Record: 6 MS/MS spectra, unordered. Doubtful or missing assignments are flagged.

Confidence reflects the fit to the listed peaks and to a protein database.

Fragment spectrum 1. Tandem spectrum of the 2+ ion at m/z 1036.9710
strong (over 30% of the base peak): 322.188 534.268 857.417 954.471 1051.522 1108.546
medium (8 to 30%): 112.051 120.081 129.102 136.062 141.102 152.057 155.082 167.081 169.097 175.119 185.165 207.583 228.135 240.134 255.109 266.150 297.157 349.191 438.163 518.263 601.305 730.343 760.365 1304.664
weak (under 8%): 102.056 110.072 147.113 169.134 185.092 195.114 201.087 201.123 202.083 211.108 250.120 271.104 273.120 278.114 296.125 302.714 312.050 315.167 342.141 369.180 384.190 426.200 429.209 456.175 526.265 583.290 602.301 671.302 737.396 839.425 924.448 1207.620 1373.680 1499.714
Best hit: LNSSAES(ph)PVGPPPPEPDFR [firm, 98%]
Calculated mass: 2071.9252 Da
Intensity explained: 60%
Cleavages seen: 12 of 18
Marked peaks: 175.119 [y1 +R]; 322.188 [y2 +F]; 534.268 [y4 +PD]; 760.365 [y6 +PE]; 857.417 [y7 +P]; 954.471 [y8 +P]; 1051.522 [y9 +P]; 526.265 [y9 2+]; 1108.546 [y10 +G]; 1207.620 [y11 +V]; 1304.664 [y12 +P]; 228.135 [b2 +LN]; 315.167 [b3 +S]; 1373.680 [y13-H3PO4]; 211.108 [b2-NH3]; 297.157 [b3-H2O]; 384.190 [b4-H2O]; 671.302 [b7-H3PO4]; 924.448 [b10-H3PO4]; 155.082 [int. GP]; 195.114 [int. PP]; 201.087 [int. AE]; 202.083 [int. NS]; 518.263 [int. PPPPE]; 102.056 [imm(E)]; 120.081 [imm(F)]

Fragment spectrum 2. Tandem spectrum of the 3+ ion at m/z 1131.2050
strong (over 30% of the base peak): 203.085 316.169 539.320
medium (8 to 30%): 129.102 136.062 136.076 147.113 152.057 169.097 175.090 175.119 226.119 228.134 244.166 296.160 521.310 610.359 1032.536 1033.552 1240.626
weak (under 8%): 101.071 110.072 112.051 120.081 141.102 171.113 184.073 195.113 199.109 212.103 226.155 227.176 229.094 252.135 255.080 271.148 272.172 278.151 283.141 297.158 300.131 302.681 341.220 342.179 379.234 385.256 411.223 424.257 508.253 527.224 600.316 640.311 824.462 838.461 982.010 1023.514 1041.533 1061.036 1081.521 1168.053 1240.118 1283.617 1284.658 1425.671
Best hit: MAILNNASGSVDASPSVSRAS(ph)TEEVEVAPPTPK [speculative, 25%]; MAILNNASGSVDASPSVSRAST(ph)EEVEVAPPTPK [speculative, 20%]; MAILNNASGSVDASPSVS(ph)RASTEEVEVAPPTPK [speculative, 20%]; MAILNNASGSVDASPS(ph)VSRASTEEVEVAPPTPK [speculative, 20%]; something unlisted [speculative, 15%]
Same sequence; the site is what is uncertain.
Marked peaks (best match): 147.113 [y1 +K]; 244.166 [y2 +P]; 539.320 [y5 +PPT]; 610.359 [y6 +A]; 838.461 [y8 +EV]; 203.085 [b2 +MA]; 316.169 [b3 +I]; 129.102 [y1-H2O]; 226.155 [y2-H2O]; 424.257 [y4-H2O]; 521.310 [y5-H2O]; 411.223 [y8-NH3 2+]; 982.010 [y19-H3PO4 2+]; 1240.118 [y25-H3PO4 2+]; 640.311 [b6-NH3]; 175.090 [a2]; 141.102 [int. AP-CO]; 169.097 [int. AP]; 171.113 [int. VA]; 195.113 [int. PP]; 199.109 [int. PT]; 227.176 [int. IL]; 228.134 [int. LN]; 229.094 [int. NN]; 278.151 [int. PPT-H2O]; 296.160 [int. PPT]; 300.131 [int. NNA]; 341.220 [int. ILN]; 342.179 [int. LNN]; 1240.626 [y25-H3PO4 2+ M+1]

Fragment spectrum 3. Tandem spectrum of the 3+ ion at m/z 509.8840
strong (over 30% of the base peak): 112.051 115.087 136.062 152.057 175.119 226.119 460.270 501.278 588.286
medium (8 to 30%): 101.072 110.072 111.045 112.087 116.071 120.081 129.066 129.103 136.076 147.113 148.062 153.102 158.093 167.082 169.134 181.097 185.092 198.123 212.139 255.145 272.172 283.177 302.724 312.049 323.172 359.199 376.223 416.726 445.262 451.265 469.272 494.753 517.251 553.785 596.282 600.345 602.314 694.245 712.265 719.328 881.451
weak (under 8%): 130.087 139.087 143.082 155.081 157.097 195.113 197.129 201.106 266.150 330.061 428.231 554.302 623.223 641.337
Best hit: RES(ph)TSAPMAGGNNR [tentative, 50%]; REST(ph)SAPMAGGNNR [speculative, 20%]; RESTS(ph)APMAGGNNR [speculative, 20%]
Same sequence; the site is what is uncertain.
Marked peaks (best match): 175.119 [y1 +R]; 517.251 [y5]; 588.286 [y6 +A]; 719.328 [y7 +M]; 712.265 [b6]; 158.093 [y1-NH3]; 623.223 [b5-H2O]; 112.087 [imm(R-NH3)]

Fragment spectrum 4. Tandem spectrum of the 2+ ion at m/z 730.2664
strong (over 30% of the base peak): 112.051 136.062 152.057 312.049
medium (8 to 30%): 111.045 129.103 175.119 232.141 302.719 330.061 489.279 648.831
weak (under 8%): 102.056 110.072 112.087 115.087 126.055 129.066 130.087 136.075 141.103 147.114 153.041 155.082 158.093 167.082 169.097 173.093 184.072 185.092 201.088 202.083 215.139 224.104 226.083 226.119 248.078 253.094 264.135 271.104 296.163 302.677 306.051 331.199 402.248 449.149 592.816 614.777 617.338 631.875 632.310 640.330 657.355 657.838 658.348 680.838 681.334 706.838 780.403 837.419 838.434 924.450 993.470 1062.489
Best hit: S(ph)NSS(ph)SGYQSGLGR [tentative, 45%]; SNS(ph)S(ph)SGYQSGLGR [speculative, 35%]; something unlisted [speculative, 20%]
Same sequence; the site is what is uncertain.
Marked peaks (best match): 175.119 [y1 +R]; 232.141 [y2 +G]; 402.248 [y4 +GL]; 489.279 [y5 +S]; 617.338 [y6 +Q]; 780.403 [y7 +Y]; 837.419 [y8 +G]; 924.450 [y9 +S]; 158.093 [y1-NH3]; 993.470 [y10-H3PO4]; 184.072 [b2-H3PO4]; 271.104 [b3-H3PO4]; 112.087 [imm(R-NH3)]; 136.075 [imm(Y)]

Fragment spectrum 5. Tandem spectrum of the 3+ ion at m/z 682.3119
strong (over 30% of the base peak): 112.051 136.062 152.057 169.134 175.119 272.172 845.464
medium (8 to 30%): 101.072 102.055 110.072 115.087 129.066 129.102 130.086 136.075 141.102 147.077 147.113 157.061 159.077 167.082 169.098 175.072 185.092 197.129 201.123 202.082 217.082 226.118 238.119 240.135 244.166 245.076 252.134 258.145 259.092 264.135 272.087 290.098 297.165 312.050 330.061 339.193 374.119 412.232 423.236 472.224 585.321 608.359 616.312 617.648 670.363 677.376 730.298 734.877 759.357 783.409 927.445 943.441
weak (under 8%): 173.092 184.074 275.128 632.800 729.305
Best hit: SSDEELSASPVPAS(ph)PVHQK [good, 90%]
Calculated mass: 2043.9150 Da
Intensity explained: 31%
Cleavages seen: 6 of 18
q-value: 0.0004
Marked peaks: 147.113 [y1 +K]; 412.232 [y3 +HQ]; 608.359 [y5 +PV]; 943.441 [y8 +PAS(ph)]; 472.224 [y8 2+]; 175.072 [b2 +SS]; 290.098 [b3 +D]; 129.102 [y1-H2O]; 130.086 [y1-NH3]; 258.145 [y2-NH3]; 677.376 [y6-H3PO4]; 339.193 [y6-H3PO4 2+]; 845.464 [y8-H3PO4]; 423.236 [y8-H3PO4 2+]; 157.061 [b2-H2O]; 272.087 [b3-H2O]; 730.298 [b7-H2O]; 147.077 [a2]; 374.119 [int. DEE]; 101.072 [imm(Q)]; 102.055 [imm(E)]; 110.072 [imm(H)]

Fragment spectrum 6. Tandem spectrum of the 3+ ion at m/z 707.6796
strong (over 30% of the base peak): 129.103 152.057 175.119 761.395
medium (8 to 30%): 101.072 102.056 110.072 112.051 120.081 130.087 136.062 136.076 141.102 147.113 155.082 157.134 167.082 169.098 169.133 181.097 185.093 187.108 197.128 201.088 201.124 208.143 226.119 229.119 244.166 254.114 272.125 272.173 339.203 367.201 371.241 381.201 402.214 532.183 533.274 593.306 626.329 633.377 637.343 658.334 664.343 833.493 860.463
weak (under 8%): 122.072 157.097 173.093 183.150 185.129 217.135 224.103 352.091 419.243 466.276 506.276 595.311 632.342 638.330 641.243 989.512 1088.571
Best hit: EAAIPSS(ph)PTVVEVPASSPFR [fair, 65%]; EAAIPS(ph)SPTVVEVPASSPFR [speculative, 20%]; EAAIPSSPT(ph)VVEVPASSPFR [speculative, 10%]
Same sequence; the site is what is uncertain.
Marked peaks (best match): 175.119 [y1 +R]; 419.243 [y3 +PF]; 506.276 [y4 +S]; 593.306 [y5 +S]; 664.343 [y6 +A]; 761.395 [y7 +P]; 381.201 [y7 2+]; 860.463 [y8 +V]; 989.512 [y9 +E]; 1088.571 [y10 +V]; 201.088 [b2 +EA]; 272.125 [b3 +A]; 402.214 [y3-NH3]; 254.114 [b3-H2O]; 367.201 [b4-H2O]; 102.056 [a1]; 173.093 [a2]; 352.091 [int. PSS(ph)]; 120.081 [imm(F)]

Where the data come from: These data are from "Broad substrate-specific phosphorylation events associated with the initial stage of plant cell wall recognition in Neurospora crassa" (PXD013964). Organism of origin: Neurospora crassa. The protease here was trypsin. The spectra were recorded on Q Exactive.